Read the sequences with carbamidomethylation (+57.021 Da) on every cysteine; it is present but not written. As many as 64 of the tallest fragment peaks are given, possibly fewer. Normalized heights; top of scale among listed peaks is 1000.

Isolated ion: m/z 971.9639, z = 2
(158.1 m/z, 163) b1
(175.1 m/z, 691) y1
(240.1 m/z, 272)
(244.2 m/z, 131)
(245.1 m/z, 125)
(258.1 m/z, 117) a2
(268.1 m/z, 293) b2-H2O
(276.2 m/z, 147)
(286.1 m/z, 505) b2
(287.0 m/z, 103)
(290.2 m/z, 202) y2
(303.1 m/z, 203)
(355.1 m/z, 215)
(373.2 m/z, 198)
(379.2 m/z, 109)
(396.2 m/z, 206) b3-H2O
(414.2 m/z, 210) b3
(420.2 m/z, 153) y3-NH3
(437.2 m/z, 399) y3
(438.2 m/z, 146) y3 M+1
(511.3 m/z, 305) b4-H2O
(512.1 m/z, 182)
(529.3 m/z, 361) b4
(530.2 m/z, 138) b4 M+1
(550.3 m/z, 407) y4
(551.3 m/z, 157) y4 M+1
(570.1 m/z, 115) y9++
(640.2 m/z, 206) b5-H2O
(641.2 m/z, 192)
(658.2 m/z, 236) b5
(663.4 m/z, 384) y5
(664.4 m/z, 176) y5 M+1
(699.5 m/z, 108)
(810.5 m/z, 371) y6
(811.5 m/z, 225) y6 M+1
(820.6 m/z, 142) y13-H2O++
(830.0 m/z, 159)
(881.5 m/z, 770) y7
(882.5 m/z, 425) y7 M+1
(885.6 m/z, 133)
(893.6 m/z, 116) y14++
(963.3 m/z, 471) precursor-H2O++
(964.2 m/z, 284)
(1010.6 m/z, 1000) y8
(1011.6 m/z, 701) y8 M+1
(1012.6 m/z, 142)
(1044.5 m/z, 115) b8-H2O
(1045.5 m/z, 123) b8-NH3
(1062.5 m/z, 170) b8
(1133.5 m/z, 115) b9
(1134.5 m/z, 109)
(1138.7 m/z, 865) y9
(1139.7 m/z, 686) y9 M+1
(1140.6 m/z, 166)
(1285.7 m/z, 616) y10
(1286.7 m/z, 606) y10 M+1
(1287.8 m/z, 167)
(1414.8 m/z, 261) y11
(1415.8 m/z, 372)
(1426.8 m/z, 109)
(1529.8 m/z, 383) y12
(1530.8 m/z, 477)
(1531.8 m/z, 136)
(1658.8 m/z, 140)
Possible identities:
1) (fo)-EQQDEFKEAFLLFDR (very likely)
Modifications: formylation on the N-terminus
Chemical formula: C88H127N21O29
Matched intensity: 76%
Bonds covered: 14 of 14
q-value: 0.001
Precursor neutral mass: 1941.913 Da
Order not fixed by the main ion series: none

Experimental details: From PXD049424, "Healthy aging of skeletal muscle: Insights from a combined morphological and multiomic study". Taxonomy: Homo sapiens. Protease: trypsin. MS/MS on Orbitrap Fusion Lumos, fragmentation by HCD. Expect fragment mass errors of up to 0.5 m/z.